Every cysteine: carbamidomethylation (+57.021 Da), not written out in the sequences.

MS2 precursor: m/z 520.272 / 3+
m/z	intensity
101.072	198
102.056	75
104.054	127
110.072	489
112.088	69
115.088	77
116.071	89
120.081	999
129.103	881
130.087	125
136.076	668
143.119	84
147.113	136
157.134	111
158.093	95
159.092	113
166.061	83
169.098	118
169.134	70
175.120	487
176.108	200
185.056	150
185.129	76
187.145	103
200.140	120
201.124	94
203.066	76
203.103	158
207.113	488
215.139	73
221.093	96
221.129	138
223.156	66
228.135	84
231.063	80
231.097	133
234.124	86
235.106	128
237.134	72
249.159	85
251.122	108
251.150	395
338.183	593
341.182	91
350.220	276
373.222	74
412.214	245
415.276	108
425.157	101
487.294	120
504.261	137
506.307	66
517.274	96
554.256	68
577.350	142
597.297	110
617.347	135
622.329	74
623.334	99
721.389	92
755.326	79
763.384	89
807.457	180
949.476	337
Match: LHVINLNSNTDYR
ID confidence: 99%
Formula: C67H107N21O22; Calculated mass: 1557.7900 Da; Backbone bonds with an ion: 7 of 12; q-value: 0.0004; From protein: Mitochondrial ATPase (NCU04481, Q7RYC6); Position in protein: 310-322; Protein's organism: Neurospora crassa; Order not fixed by the main ion series: L1-H2, I4-N5, L6-N7, S8-N9, T10-D11
Annotated peaks: immonium Y at 136.076, y2 at 338.183, immonium H at 110.072, y1 at 175.120, b2 at 251.150, b3 at 350.220, b5 at 577.350, y1-NH3 at 158.093, y6 at 755.326, immonium R-NH3 at 112.088, y4 at 554.256, a2 at 223.156

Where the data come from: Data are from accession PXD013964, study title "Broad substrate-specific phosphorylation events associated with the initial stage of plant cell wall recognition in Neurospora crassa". The sample was taken from Neurospora crassa. The sample: strain: FGSC 2489; genotype: wild type; medium: Vogel's salts, pre-grown on 2% sucrose; treatment: cellobiose; dose: 0.5%; time: 2 minute. Cleaved with trypsin. MS instrument: Q Exactive.